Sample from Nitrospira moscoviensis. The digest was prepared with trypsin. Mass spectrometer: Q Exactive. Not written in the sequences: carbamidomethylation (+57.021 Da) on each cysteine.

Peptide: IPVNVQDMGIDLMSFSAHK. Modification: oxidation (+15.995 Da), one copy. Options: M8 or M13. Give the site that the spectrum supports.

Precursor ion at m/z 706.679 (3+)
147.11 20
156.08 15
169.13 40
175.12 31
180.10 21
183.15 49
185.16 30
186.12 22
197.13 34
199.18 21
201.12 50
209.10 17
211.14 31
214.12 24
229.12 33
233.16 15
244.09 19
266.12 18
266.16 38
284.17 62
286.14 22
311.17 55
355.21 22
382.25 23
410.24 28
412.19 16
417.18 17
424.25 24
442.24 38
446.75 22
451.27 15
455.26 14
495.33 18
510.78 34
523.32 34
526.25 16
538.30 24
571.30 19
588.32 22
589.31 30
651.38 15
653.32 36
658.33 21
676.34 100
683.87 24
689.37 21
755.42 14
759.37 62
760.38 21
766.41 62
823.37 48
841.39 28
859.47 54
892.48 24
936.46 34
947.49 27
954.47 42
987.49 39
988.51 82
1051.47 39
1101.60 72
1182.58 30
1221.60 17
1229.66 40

With the modification at M13, the peptide reads IPVNVQDMGIDLM[Oxidation]SFSAHK. M13 accounts for y7 at 823.37, b9 at 954.47 and y9 at 1051.47, which M8 cannot do.

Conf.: 0.99
Marked peaks:
147.11: y1
284.17: y2
355.21: y3
442.24: y4
589.31: y5
676.34: y6
823.37: y7
412.19: y7^2+
936.46: y8
1051.47: y9
526.25: y9^2+
1221.60: y11
211.14: b2
424.25: b4
523.32: b5
651.38: b6
766.41: b7
954.47: b9
1182.58: b11
266.16: y2-H2O
571.30: y5-H2O
658.33: y6-H2O
759.37: y7-CH4SO
987.49: y9-CH4SO
183.15: a2
495.33: a5
286.14: internal GID
311.17: internal PVN
410.24: internal PVNV
417.18: internal DMGI
538.30: internal PVNVQ
653.32: internal PVNVQD